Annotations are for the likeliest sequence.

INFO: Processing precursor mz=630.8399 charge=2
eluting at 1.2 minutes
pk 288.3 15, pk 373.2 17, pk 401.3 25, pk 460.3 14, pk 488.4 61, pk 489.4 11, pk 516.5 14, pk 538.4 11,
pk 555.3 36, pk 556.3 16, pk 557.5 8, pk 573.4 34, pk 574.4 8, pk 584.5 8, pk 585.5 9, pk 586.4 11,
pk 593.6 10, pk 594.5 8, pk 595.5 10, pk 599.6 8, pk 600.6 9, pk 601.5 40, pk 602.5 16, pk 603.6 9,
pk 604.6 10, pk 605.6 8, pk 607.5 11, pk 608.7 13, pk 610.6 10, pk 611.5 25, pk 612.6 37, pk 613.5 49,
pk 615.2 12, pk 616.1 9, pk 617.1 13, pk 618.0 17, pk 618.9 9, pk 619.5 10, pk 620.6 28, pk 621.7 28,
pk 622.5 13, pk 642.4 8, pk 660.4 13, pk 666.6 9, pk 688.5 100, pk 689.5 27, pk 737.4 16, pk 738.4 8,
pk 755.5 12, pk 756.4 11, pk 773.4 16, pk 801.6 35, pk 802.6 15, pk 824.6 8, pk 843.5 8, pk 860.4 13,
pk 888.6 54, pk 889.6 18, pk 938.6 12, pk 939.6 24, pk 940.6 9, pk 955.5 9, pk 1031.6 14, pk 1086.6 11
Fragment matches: 288.3 -> y2, 373.2 -> b3, 401.3 -> y3, 460.3 -> b4, 488.4 -> y4, 489.4 -> y4 iso1, 516.5 -> y9^2, 555.3 -> b5-18, 556.3 -> b5-18 iso1, 573.4 -> b5 or y10^2, 584.5 -> y5-17, 601.5 -> y5, 602.5 -> y5 iso1, 642.4 -> b6-18, 660.4 -> b6, 688.5 -> y6, 689.5 -> y6 iso1, 755.5 -> b7-18, 773.4 -> b7, 801.6 -> y7, 802.6 -> y7 iso1, 843.5 -> b8-17, 860.4 -> b8, 888.6 -> y8, 889.6 -> y8 iso1, 955.5 -> b9-18, 1031.6 -> y9, 1086.6 -> b10
Proposed peptides:
* DNE[Methyl]SLSLSILR - 0.90
Theoretical neutral mass: 1259.6721 Da
Bonds covered: 9 of 10
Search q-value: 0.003
Neutral mass: 1259.665 Da

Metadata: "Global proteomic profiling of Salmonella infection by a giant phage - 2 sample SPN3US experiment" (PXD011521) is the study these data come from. Digest: trypsin. MS/MS acquired on LTQ Orbitrap Velos. Fragment masses are of low resolution, good to about 0.5 m/z.